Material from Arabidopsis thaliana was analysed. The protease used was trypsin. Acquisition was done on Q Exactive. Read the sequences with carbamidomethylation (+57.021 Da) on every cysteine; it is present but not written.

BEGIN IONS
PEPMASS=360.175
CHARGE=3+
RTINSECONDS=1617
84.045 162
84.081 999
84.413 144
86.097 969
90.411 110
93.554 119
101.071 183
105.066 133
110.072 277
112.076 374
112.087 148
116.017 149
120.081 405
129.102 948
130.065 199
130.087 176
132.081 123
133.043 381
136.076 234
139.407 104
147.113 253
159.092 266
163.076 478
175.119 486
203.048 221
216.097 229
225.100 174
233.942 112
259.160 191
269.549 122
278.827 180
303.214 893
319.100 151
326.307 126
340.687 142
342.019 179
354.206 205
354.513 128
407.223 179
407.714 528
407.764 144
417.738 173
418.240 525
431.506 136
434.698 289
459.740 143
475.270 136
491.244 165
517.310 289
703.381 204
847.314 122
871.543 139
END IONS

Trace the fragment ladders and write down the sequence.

The 3+ precursor at m/z 360.175 corresponds to a neutral mass of 1077.503 Da.

y series from the C-terminal end, starting value H2O + H+ (19.018):
y1 175.119: +156.101 = R
y2 303.214: +128.095 = K
y3 418.240: +115.026 = D
y4 517.310: +99.070 = V
y5 703.381: +186.071 = W
Remaining mass between the last y ion and MH+: 375.13 = a gap that this step does not resolve

Reading, N- to C-terminus: (375.13 Da)WVDKR (unresolved stretches are given as masses).

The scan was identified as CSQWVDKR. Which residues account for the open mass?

- C(cam)SQ: calculated 375.121, observed 375.13
Whole peptide: calculated 1077.503 Da, measured 1077.503.

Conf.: 99%
Ions assigned: 84.045 = immonium Q-NH3, 84.081 = immonium K-NH3, 101.071 = immonium Q, 112.087 = immonium R-NH3, 133.043 = a_1, 159.092 = immonium W, 175.119 = y_1, 259.160 = y_4++, 303.214 = y_2, 407.223 = y_6-H2O++, 407.714 = y_6-NH3++, 418.240 = y_3, 459.740 = y_7++, 517.310 = y_4, 703.381 = y_5